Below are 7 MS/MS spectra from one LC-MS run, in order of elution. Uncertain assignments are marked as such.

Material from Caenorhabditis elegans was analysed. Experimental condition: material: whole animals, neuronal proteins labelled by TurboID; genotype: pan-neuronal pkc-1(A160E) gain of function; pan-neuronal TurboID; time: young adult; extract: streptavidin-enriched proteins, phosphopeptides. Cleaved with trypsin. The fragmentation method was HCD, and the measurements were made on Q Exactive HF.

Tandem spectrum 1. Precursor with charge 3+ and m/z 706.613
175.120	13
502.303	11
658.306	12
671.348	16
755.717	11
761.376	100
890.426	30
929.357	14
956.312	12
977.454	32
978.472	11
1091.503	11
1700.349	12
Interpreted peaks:
- 175.120: y1
- 502.303: y4
- 761.376: y7
- 890.426: y8
- 977.454: y9
- 1091.503: y10
- 929.357: y17-NH3++
Likeliest peptide: KNS[Phospho]DSNDNANSEGSDEVVR as its M+1 isotope 0.90

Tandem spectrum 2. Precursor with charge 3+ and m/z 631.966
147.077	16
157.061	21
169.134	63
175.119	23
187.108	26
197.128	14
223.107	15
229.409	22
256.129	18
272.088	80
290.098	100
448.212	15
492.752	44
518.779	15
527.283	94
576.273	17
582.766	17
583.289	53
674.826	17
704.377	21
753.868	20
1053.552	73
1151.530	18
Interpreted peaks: nothing assigned
Likeliest peptide: no peptide assigned

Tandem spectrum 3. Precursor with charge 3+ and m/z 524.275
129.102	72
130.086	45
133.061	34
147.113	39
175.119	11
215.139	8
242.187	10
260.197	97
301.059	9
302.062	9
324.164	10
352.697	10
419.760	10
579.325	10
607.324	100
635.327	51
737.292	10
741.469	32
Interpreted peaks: nothing assigned
Likeliest peptide: no reliable match

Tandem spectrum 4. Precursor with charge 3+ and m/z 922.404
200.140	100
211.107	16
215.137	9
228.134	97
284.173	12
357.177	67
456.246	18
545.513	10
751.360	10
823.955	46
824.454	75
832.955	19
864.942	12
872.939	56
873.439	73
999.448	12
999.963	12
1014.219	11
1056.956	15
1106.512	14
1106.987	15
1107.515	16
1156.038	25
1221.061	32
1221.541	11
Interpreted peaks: nothing assigned
Likeliest peptide: unidentified

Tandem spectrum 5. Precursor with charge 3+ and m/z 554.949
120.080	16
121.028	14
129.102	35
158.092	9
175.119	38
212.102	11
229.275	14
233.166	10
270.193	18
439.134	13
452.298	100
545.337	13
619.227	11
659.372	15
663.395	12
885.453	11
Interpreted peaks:
- 175.119: y1
- 545.337: y4
- 659.372: y5
- 270.193: b2
- 158.092: y1-NH3
- 885.453: y7-NH3
- 452.298: b4-H3PO4
- 663.395: b6-H3PO4
- 212.102: int. PN
Likeliest peptide: RLS[Phospho]LPNENNEIKR 0.95
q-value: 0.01
Protein: Sodium-dependent low-affinity dicarboxylate transporter 1 (nac-1, Q93655)

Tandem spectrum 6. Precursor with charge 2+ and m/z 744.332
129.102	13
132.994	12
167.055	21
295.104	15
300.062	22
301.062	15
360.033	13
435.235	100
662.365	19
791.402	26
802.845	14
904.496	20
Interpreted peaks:
- 435.235: y3
- 662.365: y5
- 791.402: y6
- 904.496: y7
Likeliest peptide: SSS[Phospho]QNLEQVPYR 0.35; alternatively SS[Phospho]SQNLEQVPYR 0.30; alternatively S[Phospho]SSQNLEQVPYR 0.25
Protein: Kinesin-like protein (zen-4, Q8MQ03)

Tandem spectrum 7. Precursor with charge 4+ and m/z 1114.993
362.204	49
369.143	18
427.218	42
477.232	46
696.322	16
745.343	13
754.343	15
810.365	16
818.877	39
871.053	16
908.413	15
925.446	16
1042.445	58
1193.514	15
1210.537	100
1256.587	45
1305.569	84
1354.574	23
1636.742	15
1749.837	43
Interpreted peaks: nothing assigned
Likeliest peptide: unassigned